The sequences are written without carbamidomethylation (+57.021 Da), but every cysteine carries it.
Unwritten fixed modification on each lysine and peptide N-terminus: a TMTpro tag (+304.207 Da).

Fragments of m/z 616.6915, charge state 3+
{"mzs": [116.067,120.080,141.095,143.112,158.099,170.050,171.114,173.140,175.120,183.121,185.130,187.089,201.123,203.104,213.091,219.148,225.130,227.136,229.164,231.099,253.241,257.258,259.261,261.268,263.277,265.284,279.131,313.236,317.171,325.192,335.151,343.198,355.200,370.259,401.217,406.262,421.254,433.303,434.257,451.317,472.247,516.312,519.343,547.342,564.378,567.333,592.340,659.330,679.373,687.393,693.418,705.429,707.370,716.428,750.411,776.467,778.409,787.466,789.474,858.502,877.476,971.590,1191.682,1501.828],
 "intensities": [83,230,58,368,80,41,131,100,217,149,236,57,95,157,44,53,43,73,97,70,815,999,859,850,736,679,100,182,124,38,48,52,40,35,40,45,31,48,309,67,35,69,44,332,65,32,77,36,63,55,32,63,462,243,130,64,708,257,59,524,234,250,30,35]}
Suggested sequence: EICAVLAAVTEVIR
Match confidence: very strong, 99%
Also possible: none
Modifications: only the fixed ones
Precursor mass error: +0.8 ppm
Matched intensity: 32%
Observed mass: 1847.053 Da
Assignments: 175.120 y1; 343.198 AAVT internal; 406.262 a1; 434.257 b1; 516.312 y4; 519.343 a2; 547.342 b2; 679.373 a3; 707.370 b3; 716.428 y6; 750.411 a4; 778.409 b4; 787.466 y7; 858.502 y8; 877.476 b5; 971.590 y9

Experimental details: Sample from Cricetulus griseus. Sample details: run type: fraction series; strain: CHO-K1 GS; material: cells; extract: tryptic peptides, high pH reversed-phase fraction; fraction: fraction 4. The digestion used trypsin. The instrument used was timsTOF Pro.